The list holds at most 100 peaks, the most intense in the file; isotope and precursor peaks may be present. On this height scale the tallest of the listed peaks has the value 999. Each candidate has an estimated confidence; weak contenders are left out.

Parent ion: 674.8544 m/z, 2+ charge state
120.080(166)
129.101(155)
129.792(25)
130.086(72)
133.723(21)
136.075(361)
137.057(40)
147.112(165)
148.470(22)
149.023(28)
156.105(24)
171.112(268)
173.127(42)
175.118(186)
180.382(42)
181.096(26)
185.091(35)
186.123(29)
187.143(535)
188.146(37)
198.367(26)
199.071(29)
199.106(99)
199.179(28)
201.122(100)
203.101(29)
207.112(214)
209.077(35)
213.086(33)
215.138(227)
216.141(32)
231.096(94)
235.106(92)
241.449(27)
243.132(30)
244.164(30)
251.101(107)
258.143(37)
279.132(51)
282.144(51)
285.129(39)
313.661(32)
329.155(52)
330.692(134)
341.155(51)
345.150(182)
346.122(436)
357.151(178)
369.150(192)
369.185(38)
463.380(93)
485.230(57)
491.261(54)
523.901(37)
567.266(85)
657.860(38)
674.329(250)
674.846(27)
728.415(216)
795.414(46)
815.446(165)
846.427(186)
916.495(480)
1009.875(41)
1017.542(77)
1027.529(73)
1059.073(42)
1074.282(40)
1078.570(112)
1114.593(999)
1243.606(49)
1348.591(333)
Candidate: YAPTTSPLEIEK
Probability: 99%
Runners-up: none
Formula: C61H97N13O21; Calculated monoisotopic mass: 1347.6922 Da; Explained intensity: 36%; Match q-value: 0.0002; Measured neutral mass: 1347.694 Da
Assignments:
y1+: 147.112
y6+: 728.415
y7+: 815.446
y8+: 916.495
y9+: 1017.542
y10+: 1114.593
b2+: 235.106
y1-H2O+: 129.101
y1-NH3+: 130.086
y2-H2O+: 258.143
a2+: 207.112
precursor++: 674.846
imm(Y): 136.075

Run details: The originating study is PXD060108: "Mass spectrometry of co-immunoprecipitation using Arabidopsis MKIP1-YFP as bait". Taxon: Arabidopsis thaliana. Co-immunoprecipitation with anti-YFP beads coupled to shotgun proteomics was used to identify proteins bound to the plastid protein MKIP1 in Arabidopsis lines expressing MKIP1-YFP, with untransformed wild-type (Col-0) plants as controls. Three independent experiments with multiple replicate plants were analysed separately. Sample conditions: strain: Col-0; extract: anti-YFP co-immunoprecipitate. The protease used was trypsin. Acquisition instrument: Q Exactive. The peak lists were processed by MaxQuant, which moves fragments of known charge to their 1+ m/z.